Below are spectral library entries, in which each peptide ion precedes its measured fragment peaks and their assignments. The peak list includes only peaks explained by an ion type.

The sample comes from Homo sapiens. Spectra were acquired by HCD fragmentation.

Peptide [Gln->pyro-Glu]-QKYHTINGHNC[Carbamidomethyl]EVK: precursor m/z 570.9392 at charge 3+
129.102 999 y1-H2O
130.086 448 y1-NH3
133.043 55 imm C(cam)
136.076 154 imm Y
147.113 618 y1
222.124 81 b2-H2O
239.114 121 internal HT
240.134 320 b2
246.181 443 y2
275.081 129 internal NC[Carbamidomethyl]
290.081 72 internal C[Carbamidomethyl]E
301.130 184 internal YH
375.202 55 a3
385.187 154 b3-H2O
393.682 79 y6^2+
403.198 127 b3
404.123 154 internal NC[Carbamidomethyl]E
479.213 95 y8^2+
512.262 275 a4
531.760 110 b9^2+
535.254 130 y4
540.257 254 b4
564.931 66 prec-H2O^3+
565.266 163 prec-NH3^3+
586.279 107 y10^2+
588.782 234 b10^2+
623.291 174 b5-H2O
641.305 145 b5
645.802 70 y11-H2O^2+
646.302 95 y11-NH3^2+
649.297 323 y5
654.804 217 y11^2+
659.793 57 b11-H2O^2+
660.282 58 b11-NH3^2+
668.796 198 b11^2+
724.314 102 b12-H2O^2+
724.807 128 b12-NH3^2+
733.317 258 b12^2+
754.388 80 b6
786.351 89 y6
843.376 143 y7
868.433 62 b7
925.453 105 b8
957.420 182 y8
1070.506 63 y9
1171.553 97 y10
Confidence: secure, 99%

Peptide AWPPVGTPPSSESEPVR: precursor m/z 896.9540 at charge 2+
175.121 10 y1
230.131 15 a2
258.126 63 b2
294.183 39 internal PPV
351.206 14 internal PPVG
371.243 32 y3
452.254 61 internal PPVGT
542.772 52 y10^2+
587.320 14 y5
709.371 13 b7
719.867 31 y14^2+
759.389 98 y15-H2O^2+
768.395 999 y15^2+
987.485 22 y9
1084.535 181 y10
1185.589 18 y11
1242.606 54 y12
1341.670 18 y13
1438.733 59 y14
1535.789 16 y15
Confidence: secure, 99%

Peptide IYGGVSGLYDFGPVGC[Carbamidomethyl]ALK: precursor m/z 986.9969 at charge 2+
136.076 382 imm Y
147.113 119 y1
197.128 87 internal PV
244.129 78 internal GVS
249.160 556 a2
277.155 260 b2
278.114 121 internal YGG
334.177 116 b3
377.182 313 internal YGGV
391.198 95 b4
548.285 671 y5
634.320 84 b7
744.407 427 y7
801.424 681 y8
1063.524 663 y10
1226.585 853 y11
1339.663 241 y12
1396.687 373 y13
1466.705 93 y14-NH3
1483.724 999 y14
1696.827 255 y17
Confidence: secure, 99%